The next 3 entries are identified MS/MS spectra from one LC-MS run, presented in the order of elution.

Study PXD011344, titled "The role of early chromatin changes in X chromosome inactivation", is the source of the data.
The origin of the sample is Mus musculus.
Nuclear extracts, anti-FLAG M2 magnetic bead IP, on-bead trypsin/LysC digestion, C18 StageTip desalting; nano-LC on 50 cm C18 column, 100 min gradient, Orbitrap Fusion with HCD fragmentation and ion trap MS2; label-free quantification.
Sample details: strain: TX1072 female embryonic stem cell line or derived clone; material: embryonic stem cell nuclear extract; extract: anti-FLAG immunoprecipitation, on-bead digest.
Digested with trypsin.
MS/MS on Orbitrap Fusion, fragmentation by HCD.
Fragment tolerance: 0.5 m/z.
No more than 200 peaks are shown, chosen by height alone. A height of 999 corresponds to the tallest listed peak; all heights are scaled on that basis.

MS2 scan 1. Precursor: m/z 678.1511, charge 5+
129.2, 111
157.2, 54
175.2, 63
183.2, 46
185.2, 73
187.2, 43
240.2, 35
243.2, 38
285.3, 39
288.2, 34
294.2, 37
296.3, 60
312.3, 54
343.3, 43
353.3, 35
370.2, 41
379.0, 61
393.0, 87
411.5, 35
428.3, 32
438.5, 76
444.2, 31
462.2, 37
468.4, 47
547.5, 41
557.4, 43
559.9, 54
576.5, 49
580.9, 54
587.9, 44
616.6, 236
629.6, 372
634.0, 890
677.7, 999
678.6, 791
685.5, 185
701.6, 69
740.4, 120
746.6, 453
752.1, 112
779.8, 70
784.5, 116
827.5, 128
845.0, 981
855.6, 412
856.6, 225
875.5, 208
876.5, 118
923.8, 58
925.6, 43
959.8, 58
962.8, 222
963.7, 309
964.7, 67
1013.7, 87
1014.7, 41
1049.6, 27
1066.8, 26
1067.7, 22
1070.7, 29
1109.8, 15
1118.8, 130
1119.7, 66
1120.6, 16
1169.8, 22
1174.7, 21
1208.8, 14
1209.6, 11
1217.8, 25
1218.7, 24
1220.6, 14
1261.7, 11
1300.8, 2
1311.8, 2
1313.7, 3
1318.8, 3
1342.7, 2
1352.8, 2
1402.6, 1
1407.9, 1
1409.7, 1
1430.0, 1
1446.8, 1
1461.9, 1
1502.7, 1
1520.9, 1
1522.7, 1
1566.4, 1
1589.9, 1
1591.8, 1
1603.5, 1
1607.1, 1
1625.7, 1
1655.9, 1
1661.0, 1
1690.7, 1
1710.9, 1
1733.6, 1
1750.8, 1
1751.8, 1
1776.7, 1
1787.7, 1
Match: LRGTQEVAPPTPLTPTSHTANTSPRPVSGMER isolated at M+1 85%
Mods: none | Elemental formula: C143H237N45O48S | Calculated monoisotopic mass: 3384.7208 Da | Explained intensity: 23% | Stretches of unproven order: L1-T4, Q5-E6, P12-L13, P15-T19, A20-E31
What each peak is: 175.2: y1 +R | 701.6: y13 2+ | 962.8: y18 2+ | 1013.7: y19 2+ +T | 1118.8: y21 2+ +PL | 1217.8: y23 2+ +PT | 428.3: b4 | 685.5: b6 +QE | 343.3: b6 2+ | 784.5: b7 +V | 393.0: b7 2+ | 855.6: b8 +A | 1049.6: b10 +PP | 157.2: y1-H2O | 740.4: y21-H2O 3+ | 827.5: a8 | 752.1: y14 2+ or b22-H2O 3+ | 856.6: b8 13C

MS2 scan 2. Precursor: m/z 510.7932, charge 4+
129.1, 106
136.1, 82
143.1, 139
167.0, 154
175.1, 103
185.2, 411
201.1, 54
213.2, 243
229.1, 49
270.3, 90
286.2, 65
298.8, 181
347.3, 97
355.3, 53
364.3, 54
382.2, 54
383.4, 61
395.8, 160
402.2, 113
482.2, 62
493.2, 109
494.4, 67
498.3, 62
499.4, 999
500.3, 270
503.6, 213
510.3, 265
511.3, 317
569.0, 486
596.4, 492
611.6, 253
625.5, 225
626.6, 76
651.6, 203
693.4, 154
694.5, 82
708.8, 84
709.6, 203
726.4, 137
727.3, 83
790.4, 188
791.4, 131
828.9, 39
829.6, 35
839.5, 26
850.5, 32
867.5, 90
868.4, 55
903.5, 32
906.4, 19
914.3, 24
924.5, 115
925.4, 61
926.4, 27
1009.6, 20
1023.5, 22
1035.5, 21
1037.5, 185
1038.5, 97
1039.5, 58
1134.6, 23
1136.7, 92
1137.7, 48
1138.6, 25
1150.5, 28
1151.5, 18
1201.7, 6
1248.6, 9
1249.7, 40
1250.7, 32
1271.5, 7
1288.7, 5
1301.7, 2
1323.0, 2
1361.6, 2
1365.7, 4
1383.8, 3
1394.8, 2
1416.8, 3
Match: LVGLDGTVIHMLPPPPVQR isolated at M+1 99%
Mods: none | Elemental formula: C93H155N25O24S | Calculated monoisotopic mass: 2038.1398 Da | Explained intensity: 60% | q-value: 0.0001 | Stretches of unproven order: L1-V2, G6-T7, V8-H10, V17-Q18
What each peak is: 175.1: y1 +R | 402.2: y3 +VQ | 499.4: y4 +P | 596.4: y5 +P | 298.8: y5 2+ | 693.4: y6 +P | 347.3: y6 2+ | 790.4: y7 +P | 395.8: y7 2+ | 903.5: y8 +L | 1383.8: y12 | 828.9: y15 2+ +DGT | 914.3: y17 2+ +GL | 213.2: b2 +LV | 270.3: b3 +G | 383.4: b4 +L | 498.3: b5 +D | 503.6: b10 2+ | 1136.7: b11 +M | 569.0: b11 2+ | 1249.7: b12 +L | 625.5: b12 2+ | 286.2: y2-NH3 | 482.2: y4-NH3 | 850.5: b9-H2O | 185.2: a2 | 355.3: a4 | 924.5: b18-NH3 2+ or b18-H2O 2+ | 500.3: y4 13C | 694.5: y6 13C | 1137.7: b11 13C | 1250.7: b12 13C

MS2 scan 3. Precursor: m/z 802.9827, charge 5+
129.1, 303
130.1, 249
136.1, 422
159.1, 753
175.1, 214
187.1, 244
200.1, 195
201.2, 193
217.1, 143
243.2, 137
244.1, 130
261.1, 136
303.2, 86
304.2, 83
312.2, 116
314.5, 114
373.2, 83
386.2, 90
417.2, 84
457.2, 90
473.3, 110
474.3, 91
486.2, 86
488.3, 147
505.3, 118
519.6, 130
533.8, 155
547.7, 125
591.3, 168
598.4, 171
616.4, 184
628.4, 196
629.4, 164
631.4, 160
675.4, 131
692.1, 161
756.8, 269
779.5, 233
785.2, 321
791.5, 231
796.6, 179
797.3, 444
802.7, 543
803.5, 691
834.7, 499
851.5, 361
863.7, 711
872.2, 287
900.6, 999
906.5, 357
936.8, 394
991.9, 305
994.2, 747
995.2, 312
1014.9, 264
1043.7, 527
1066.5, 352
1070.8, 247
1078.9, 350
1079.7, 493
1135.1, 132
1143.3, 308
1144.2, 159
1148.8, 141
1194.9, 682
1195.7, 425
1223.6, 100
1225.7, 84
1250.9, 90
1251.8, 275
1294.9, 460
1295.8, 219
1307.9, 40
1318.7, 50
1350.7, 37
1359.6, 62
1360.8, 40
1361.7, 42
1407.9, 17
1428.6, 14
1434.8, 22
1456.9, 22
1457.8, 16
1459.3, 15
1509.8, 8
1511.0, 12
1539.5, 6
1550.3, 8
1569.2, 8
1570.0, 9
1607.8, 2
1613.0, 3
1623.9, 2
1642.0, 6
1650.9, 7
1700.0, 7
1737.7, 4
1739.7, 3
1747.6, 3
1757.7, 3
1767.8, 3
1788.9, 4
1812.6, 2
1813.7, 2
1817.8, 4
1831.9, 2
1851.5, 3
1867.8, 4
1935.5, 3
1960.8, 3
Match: MEKLEGYWGEAQSLCQAVDEHLRETQAQYQALER isolated at M+1 85%
Mods: none | Elemental formula: C172H265N49O58S2 | Calculated monoisotopic mass: 4008.8734 Da | Explained intensity: 45% | Stretches of unproven order: M1-E2, K3-E5, G6-Y7, H21-Q28, L32-E33
What each peak is: 175.1: y1 +R | 417.2: y3 +LE | 488.3: y4 +A | 616.4: y5 +Q | 779.5: y6 +Y | 872.2: y14 2+ | 936.8: y15 2+ +E | 994.2: y16 2+ +D | 1043.7: y17 2+ +V | 1078.9: y18 2+ +A | 1143.3: y19 2+ +Q | 1194.9: y20 2+ +C | 834.7: y21 3+ +L | 1294.9: y22 2+ +S | 906.5: y23 3+ +Q | 991.9: y26 3+ +GEA | 261.1: b2 +ME | 631.4: b5 +KLE | 851.5: b7 +GY | 519.6: b8 2+ +W | 547.7: b9 2+ +G | 1223.6: b10 +E | 598.4: y5-H2O | 1318.7: y11-H2O | 863.7: y22 3+ or b15 2+ | 136.1: immonium Y | 159.1: immonium W